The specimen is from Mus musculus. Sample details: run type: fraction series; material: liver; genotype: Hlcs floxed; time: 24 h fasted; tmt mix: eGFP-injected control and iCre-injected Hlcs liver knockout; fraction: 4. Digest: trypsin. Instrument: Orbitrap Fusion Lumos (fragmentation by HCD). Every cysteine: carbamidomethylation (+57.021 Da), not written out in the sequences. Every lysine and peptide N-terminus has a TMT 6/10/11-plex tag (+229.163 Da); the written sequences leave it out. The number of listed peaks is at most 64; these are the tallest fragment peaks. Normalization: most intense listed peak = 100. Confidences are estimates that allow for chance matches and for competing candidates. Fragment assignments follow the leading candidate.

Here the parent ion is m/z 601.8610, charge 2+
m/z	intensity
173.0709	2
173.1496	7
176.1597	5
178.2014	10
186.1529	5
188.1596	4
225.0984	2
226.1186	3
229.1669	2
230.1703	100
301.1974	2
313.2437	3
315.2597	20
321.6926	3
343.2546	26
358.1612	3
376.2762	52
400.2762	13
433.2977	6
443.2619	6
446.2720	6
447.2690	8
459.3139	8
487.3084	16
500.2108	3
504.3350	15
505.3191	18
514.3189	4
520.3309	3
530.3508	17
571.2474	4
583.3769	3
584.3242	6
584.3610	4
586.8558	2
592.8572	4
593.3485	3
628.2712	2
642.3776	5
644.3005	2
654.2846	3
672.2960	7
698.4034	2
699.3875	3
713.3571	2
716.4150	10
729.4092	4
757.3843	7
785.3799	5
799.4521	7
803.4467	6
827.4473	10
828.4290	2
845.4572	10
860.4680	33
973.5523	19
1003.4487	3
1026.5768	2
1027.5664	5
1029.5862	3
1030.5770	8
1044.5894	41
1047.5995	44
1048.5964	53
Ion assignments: 230.1703 (intact tag), 315.2597 (a1), 343.2546 (b1), 376.2762 (y1), 400.2762 (b2), 459.3139 (a3), 487.3084 (b3), 504.3350 (y2), 583.3769 (y3-H2O), 584.3242 (b4-H2O), 584.3610 (y3-NH3), 592.8572 (precursor-H2O++), 593.3485 (precursor-NH3++), 698.4034 (y4-H2O), 699.3875 (b5), 716.4150 (y4), 799.4521 (a6), 803.4467 (y5), 827.4473 (b6), 860.4680 (y6)
Leading candidate: LGSDPQK
Reliability: 0.95
Calculated mass: 1201.7072 Da; Error: +0.2 ppm; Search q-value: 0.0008; Source protein: Cytosolic non-specific dipeptidase (Cndp2, Q9D1A2); Species: Mus musculus